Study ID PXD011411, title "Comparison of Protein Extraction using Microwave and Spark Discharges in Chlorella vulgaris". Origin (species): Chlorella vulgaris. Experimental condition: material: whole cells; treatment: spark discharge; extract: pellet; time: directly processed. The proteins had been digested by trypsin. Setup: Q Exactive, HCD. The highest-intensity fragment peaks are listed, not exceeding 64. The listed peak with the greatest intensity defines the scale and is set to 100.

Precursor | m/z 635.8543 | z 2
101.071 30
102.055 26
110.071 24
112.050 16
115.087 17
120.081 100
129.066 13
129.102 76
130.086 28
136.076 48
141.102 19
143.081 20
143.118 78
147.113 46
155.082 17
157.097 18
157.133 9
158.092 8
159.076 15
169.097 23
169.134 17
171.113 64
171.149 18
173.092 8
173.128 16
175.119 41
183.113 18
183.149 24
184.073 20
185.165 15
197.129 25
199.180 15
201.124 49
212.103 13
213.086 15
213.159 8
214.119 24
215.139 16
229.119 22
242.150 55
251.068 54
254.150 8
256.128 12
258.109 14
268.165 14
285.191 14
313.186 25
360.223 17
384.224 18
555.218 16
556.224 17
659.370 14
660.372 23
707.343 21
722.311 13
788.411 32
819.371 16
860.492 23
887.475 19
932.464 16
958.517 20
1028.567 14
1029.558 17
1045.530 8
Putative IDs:
* AVAAAVEEAVAAAK (99%)
Modified residues: none; Precursor error: +0.9 ppm; Bonds covered: 8 of 13; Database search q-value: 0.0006; From protein: Uncharacterized protein (D9Q98_000325, A0A9D4TYV2); Residues: 148-161; Observed mass: 1269.694 Da; Order not fixed by the main ion series: A1-V2, E8-V10
Marked peaks:
m/z 147.113: y1
m/z 360.223: y4
m/z 659.370: y7
m/z 788.411: y8
m/z 887.475: y9
m/z 958.517: y10
m/z 1029.558: y11
m/z 171.113: b2
m/z 242.150: b3
m/z 313.186: b4
m/z 384.224: b5
m/z 129.102: y1-H2O
m/z 130.086: y1-NH3
m/z 201.124: y2-NH3
m/z 143.118: a2
m/z 285.191: a4
m/z 214.119: AAA internal
m/z 102.055: imm. E